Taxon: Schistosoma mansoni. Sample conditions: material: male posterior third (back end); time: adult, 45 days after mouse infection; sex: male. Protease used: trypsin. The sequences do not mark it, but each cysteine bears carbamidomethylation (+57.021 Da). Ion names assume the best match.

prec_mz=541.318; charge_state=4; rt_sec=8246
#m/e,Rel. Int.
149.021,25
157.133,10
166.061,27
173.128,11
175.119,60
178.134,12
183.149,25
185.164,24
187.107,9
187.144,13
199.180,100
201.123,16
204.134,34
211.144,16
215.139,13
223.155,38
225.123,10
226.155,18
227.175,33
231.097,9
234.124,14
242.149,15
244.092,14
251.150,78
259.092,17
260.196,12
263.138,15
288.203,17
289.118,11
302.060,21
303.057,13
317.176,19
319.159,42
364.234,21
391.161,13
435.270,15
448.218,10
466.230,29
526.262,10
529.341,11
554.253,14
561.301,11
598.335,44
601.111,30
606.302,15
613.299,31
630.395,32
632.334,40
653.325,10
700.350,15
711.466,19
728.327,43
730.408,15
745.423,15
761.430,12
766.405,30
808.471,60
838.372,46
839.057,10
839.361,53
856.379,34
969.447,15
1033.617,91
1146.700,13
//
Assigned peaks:
y1 175.119
y2 288.203
y3 435.270
y4 598.335
y6 808.471
y8 1033.617
y9 1146.700
b2 251.150
b3 364.234
b7 766.405
a2 223.155
Proposed sequence: IHLVSSELHLPKPLYFIR - 0.99
Mods: none
Molecular formula: C104H164N26O24
Share of listed intensity explained: 29%
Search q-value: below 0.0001
Source protein: Aromatic-L-amino-acid decarboxylase (A0A3Q0KST2)
Order not shown by the fragments: I1-H2, V4-E7, L8-H9, P11-K12, P13-L14